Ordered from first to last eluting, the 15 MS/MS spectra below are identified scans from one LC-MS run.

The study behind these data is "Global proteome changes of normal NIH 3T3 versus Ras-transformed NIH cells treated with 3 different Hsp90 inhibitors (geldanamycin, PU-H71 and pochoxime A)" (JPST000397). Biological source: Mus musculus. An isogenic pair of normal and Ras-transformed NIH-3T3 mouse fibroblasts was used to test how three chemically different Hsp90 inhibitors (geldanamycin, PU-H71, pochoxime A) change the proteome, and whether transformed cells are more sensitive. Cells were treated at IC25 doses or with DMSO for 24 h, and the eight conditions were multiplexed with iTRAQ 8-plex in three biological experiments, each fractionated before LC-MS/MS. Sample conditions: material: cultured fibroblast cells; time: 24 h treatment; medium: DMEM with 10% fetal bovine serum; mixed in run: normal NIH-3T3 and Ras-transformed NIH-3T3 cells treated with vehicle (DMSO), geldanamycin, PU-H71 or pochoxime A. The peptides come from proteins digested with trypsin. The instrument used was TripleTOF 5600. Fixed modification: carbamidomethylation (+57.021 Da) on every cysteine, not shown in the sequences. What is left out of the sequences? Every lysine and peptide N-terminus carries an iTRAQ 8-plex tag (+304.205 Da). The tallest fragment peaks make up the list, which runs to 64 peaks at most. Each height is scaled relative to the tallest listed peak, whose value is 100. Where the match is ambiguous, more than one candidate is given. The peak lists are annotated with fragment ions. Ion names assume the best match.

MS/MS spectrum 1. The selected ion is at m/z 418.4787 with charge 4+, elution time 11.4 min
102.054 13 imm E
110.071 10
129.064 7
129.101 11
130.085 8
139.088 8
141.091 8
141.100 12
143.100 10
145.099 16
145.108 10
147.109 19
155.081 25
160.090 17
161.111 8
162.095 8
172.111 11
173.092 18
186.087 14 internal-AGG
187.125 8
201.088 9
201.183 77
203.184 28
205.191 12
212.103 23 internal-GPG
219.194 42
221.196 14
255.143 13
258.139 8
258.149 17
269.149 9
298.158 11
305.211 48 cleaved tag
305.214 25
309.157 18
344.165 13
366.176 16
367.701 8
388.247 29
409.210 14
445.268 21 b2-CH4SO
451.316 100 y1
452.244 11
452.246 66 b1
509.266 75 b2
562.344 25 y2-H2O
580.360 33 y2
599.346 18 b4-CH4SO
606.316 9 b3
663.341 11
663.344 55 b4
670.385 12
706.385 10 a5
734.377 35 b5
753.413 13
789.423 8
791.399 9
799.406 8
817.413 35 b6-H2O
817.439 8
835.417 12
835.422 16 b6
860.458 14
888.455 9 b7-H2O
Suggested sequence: M[+15.9949]GPGATAGGAEK
Certainty: confident
From protein: Ras-related protein Rab-1A (Rab1a, P62821)

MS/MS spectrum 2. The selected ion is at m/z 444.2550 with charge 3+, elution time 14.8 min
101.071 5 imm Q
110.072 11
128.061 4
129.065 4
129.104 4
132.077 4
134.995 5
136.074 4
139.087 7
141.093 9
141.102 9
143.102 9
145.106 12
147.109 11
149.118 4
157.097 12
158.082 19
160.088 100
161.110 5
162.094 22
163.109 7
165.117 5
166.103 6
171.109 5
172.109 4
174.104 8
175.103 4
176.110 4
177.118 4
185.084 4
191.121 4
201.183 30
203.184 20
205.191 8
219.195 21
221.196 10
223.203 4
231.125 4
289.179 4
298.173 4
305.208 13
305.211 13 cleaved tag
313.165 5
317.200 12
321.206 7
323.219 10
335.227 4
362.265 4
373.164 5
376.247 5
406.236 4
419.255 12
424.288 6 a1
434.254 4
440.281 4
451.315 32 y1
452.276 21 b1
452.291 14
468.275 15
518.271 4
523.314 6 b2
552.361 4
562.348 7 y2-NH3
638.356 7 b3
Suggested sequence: FADGGQK
Certainty: fairly confident

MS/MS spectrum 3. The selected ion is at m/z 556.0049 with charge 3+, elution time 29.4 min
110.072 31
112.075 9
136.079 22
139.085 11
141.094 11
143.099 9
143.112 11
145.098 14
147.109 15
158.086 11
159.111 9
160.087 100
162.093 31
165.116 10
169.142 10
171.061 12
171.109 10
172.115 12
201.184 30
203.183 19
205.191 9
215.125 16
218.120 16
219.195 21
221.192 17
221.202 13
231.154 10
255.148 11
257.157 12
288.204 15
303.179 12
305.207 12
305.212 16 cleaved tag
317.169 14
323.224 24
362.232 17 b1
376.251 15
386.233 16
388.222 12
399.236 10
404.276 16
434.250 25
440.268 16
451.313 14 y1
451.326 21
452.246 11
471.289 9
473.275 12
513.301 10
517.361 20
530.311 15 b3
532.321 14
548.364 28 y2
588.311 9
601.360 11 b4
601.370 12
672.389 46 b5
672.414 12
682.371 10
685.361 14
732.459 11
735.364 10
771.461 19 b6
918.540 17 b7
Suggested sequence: GPAAAVFVTPK
Certainty: fairly confident
From protein: Testis-specific Y-encoded-like protein 1 (Tspyl1, O88852)

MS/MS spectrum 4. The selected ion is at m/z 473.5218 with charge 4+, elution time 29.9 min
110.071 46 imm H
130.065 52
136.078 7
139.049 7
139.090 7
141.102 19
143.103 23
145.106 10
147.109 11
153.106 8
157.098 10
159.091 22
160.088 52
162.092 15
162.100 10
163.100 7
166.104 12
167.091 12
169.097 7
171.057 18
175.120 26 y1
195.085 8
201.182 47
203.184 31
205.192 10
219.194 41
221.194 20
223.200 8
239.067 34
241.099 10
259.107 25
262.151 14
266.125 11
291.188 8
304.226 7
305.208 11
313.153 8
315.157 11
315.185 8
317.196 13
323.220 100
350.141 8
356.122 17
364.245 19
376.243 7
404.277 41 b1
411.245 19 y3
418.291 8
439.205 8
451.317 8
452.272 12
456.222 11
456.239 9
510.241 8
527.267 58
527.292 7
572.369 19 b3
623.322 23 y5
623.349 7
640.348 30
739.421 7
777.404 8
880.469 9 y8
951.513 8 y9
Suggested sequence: VPALASPAGSLPDHVR
Certainty: fairly confident
From protein: DNA (cytosine-5)-methyltransferase 1 (Dnmt1, P13864)

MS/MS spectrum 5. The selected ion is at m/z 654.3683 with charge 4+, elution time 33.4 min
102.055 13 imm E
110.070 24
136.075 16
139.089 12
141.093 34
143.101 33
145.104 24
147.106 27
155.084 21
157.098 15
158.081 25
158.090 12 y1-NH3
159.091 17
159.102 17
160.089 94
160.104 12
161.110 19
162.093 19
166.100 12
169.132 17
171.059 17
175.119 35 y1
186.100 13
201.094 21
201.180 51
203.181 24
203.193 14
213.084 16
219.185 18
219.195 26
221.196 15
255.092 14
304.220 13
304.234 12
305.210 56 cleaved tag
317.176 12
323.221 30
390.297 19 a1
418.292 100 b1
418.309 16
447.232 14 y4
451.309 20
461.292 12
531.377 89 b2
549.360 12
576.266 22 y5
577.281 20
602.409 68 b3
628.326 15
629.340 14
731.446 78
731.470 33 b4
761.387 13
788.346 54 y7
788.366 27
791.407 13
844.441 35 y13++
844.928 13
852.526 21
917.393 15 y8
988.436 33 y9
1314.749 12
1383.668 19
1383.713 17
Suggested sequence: LLAEPVPGIKAEPDESNAR
Certainty: confident
From protein: Ubiquitin-conjugating enzyme E2 N (Ube2n, P61089)

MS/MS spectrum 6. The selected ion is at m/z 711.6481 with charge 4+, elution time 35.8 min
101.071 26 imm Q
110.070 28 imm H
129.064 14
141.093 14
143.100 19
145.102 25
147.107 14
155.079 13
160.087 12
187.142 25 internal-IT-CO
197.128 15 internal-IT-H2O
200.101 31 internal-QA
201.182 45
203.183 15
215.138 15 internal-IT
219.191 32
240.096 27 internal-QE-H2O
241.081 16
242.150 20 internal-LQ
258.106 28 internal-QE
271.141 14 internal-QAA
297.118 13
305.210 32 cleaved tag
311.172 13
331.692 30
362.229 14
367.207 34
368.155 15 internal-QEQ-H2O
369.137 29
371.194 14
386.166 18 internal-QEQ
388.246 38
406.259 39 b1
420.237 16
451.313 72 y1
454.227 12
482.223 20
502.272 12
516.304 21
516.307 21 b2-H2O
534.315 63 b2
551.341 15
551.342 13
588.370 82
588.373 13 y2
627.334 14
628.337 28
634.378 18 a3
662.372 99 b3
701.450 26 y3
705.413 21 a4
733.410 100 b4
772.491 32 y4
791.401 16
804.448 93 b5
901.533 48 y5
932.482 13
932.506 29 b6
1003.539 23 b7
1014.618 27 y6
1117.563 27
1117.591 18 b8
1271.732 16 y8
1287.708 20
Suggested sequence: TQQAAQANITLQEQIEAIHK
Certainty: confident
From protein: Splicing factor 3A subunit 1 (Sf3a1, Q8K4Z5)

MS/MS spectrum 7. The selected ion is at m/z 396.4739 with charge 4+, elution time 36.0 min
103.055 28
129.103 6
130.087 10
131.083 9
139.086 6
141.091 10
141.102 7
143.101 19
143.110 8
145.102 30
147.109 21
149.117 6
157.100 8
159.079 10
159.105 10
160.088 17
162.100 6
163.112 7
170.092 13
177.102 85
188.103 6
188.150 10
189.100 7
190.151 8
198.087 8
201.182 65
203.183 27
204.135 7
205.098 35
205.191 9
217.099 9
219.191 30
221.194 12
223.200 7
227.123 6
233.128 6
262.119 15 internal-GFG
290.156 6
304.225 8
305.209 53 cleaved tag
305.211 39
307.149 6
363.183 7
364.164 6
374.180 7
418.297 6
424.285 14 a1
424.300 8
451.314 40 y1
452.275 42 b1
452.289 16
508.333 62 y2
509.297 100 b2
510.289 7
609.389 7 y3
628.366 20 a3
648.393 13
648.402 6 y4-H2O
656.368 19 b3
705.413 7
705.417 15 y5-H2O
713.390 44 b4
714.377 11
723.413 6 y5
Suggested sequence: FGFGFGGTGK
Certainty: confident
From protein: ATP-dependent RNA helicase DDX1 (Ddx1, Q91VR5)

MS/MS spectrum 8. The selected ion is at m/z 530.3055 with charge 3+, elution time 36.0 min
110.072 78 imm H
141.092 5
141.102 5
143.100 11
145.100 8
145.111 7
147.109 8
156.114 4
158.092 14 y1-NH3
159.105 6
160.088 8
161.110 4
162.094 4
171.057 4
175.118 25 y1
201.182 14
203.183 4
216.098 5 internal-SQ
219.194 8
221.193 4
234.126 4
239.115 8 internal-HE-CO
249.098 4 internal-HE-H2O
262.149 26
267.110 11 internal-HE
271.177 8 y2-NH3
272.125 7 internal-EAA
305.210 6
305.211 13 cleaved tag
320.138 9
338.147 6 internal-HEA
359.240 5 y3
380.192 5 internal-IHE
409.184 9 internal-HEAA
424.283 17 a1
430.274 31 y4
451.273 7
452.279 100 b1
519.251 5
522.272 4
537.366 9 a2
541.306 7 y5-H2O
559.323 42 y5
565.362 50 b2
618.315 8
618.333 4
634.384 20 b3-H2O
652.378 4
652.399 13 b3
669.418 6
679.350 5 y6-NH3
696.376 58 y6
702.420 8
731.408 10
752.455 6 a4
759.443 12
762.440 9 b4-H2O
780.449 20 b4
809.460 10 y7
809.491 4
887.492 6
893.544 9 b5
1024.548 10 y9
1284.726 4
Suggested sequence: FLSQIHEAALR
Certainty: confident
From protein: Myoferlin (Myof, Q69ZN7)

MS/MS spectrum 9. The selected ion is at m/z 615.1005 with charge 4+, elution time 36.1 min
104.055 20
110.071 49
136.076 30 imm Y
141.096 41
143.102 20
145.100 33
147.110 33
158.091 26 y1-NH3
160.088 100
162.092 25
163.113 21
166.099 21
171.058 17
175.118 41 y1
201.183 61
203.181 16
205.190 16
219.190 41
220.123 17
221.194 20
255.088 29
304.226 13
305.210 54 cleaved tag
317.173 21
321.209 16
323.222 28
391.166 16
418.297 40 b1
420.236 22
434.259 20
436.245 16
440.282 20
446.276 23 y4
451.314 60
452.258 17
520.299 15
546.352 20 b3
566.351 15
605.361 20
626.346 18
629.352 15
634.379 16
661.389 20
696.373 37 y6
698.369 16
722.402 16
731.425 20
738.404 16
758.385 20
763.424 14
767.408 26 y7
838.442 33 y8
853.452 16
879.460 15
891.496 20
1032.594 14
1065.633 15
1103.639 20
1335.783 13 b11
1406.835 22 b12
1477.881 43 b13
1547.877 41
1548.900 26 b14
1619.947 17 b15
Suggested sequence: LAGPIPARPSAAAAAAASYSALR
Certainty: confident
From protein: G-rich sequence factor 1 (Grsf1, Q8C5Q4)

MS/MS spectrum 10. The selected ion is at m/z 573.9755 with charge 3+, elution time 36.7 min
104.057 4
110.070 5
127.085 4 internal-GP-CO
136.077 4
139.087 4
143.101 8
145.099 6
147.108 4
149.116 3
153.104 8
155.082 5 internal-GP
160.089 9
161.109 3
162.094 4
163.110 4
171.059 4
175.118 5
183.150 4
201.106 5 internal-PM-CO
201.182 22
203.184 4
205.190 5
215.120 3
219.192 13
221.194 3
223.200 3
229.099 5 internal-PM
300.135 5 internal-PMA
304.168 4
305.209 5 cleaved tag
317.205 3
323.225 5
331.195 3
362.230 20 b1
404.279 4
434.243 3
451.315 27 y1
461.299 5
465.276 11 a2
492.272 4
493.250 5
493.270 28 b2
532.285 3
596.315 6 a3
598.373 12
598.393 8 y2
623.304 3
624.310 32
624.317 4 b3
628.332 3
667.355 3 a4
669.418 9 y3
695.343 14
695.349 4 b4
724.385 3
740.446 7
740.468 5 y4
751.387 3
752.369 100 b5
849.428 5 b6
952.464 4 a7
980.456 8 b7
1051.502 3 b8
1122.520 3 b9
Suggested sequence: GMMAGPMAAFK
Certainty: confident
From protein: Cytokine-like nuclear factor N-PAC (Glyr1, Q922P9)

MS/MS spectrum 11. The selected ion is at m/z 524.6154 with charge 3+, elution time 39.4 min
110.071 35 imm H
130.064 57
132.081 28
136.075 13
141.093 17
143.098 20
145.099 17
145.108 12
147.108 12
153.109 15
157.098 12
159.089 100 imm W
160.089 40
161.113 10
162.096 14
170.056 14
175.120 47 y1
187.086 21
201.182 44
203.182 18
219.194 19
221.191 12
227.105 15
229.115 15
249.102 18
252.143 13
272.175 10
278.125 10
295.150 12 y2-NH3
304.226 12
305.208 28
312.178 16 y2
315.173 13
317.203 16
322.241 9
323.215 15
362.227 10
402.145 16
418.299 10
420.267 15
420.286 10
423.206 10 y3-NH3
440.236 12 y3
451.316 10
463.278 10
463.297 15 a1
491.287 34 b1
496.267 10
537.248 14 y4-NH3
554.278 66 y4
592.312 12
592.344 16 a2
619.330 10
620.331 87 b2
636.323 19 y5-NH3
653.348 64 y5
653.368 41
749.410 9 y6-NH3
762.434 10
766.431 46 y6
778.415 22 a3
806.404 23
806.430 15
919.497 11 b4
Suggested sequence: WEWLVNQHR
Certainty: confident
From protein: Splicing factor 3B subunit 5 (Sf3b5, Q923D4)

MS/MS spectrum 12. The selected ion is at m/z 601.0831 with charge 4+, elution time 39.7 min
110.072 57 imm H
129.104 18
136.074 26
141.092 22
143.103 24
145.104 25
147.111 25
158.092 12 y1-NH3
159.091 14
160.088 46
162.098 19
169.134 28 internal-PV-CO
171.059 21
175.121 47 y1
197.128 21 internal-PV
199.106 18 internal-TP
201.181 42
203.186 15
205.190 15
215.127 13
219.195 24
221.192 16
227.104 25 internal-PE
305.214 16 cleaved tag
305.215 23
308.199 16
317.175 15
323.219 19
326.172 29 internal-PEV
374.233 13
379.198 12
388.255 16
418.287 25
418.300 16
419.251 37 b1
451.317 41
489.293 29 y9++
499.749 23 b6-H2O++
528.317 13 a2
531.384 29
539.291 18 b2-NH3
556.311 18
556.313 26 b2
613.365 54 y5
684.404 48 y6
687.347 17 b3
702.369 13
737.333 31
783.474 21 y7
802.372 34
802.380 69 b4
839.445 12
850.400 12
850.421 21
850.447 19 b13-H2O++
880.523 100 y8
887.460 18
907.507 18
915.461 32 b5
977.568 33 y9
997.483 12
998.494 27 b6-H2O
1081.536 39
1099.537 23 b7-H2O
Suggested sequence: NHMDITTPPLPPVAPEVLR
Certainty: confident
From protein: Constitutive coactivator of PPAR-gamma-like protein 1 (FAM120A, Q6A0A9)

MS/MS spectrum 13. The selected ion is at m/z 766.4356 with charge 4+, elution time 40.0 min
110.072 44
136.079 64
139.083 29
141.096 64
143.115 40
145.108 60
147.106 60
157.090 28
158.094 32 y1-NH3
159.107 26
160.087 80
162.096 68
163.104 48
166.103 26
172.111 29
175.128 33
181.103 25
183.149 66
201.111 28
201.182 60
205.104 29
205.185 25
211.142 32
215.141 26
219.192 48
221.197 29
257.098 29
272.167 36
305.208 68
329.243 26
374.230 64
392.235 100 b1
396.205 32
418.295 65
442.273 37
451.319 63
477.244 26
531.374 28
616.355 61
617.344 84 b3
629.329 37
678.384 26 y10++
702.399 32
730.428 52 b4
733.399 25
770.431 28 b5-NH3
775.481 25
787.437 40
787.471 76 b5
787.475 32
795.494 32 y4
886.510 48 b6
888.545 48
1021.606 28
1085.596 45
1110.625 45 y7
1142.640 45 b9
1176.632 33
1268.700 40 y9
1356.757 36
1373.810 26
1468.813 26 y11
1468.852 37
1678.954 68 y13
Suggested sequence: SPQLGVQAGLEPILSSATVDSTKR
Certainty: fairly confident
From protein: Ankyrin repeat and LEM domain-containing protein 2 (Ankle2, Q6P1H6)

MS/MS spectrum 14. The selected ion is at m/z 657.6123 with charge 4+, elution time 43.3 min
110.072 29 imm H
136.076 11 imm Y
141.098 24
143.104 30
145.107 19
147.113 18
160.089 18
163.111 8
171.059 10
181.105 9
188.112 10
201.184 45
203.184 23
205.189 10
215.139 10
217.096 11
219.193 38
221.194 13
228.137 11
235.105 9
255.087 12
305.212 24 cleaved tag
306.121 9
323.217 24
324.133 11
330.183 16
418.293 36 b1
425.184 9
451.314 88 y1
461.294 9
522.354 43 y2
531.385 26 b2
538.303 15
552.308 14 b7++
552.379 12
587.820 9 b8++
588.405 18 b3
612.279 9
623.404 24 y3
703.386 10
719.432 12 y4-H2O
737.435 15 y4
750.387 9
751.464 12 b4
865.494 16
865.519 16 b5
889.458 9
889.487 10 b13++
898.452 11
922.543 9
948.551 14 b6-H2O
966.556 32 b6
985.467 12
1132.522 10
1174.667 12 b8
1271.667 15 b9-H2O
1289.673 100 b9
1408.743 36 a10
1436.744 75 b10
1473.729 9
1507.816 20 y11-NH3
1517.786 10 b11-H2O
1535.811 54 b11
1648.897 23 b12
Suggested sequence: LLGYNTHADFVLELNTAK
Certainty: fairly confident
From protein: Neurolysin, mitochondrial (Nln, Q91YP2)

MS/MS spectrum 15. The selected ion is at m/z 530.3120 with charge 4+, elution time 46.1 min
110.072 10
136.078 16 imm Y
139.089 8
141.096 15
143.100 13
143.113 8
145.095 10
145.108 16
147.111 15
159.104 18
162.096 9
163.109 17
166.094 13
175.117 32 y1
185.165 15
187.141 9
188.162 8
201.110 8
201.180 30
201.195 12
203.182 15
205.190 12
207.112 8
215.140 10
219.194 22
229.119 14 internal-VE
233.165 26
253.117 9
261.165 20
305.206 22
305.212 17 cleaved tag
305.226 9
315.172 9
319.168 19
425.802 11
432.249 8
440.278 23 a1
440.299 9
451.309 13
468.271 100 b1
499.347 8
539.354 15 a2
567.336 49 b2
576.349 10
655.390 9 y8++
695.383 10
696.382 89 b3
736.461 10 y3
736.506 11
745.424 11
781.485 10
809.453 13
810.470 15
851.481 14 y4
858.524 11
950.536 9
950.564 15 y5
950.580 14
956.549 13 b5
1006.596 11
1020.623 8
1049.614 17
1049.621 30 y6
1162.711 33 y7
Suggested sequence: YVELFIVVDKER
Certainty: confident
From protein: Disintegrin and metalloproteinase domain-containing protein 9 (Adam9, Q61072)